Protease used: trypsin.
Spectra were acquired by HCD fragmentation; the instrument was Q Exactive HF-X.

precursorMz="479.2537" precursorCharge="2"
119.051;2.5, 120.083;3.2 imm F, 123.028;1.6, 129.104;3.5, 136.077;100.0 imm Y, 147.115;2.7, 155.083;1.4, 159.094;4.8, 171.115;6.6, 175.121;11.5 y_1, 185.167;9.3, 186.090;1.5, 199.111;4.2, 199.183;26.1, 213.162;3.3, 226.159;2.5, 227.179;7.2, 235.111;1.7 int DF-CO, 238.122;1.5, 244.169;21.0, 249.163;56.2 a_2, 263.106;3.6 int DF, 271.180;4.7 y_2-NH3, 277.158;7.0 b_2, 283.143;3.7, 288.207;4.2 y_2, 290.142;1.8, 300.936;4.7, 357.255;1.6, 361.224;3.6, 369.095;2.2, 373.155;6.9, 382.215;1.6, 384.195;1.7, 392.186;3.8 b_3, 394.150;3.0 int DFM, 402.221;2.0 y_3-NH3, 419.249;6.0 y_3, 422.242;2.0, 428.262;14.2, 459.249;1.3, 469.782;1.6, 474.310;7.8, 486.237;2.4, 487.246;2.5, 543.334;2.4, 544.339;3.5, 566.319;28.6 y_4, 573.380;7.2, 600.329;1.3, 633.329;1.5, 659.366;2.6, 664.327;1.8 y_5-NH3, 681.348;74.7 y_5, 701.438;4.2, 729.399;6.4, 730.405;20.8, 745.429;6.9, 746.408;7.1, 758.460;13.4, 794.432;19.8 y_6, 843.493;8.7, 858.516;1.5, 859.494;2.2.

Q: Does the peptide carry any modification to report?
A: The answer is no.

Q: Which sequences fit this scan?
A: YLDFMIR (secure)

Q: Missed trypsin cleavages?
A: None present.